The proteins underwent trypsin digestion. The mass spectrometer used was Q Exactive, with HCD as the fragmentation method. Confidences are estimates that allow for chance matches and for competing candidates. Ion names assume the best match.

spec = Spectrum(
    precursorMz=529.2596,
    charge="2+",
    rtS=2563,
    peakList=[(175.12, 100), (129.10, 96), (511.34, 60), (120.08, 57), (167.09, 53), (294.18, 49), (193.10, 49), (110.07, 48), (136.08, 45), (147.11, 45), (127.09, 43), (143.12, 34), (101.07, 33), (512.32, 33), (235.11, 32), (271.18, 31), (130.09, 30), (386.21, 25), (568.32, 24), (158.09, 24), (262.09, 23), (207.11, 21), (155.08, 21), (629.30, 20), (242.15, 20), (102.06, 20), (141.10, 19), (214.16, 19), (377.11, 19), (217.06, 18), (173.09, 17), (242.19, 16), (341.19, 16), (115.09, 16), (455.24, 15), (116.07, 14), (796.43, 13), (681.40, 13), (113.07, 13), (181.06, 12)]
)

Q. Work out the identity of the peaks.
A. y1 (147.11), y2 (341.19), y3 (455.24), y4 (568.32), y5 (681.40), y6 (796.43), b2 (262.09), b3 (377.11), y1-18 (129.10), y1-17 (130.09), H immonium (110.07)

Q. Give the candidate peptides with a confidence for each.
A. {"M(+15.99)NDILNH(+57.02)K": "90%"}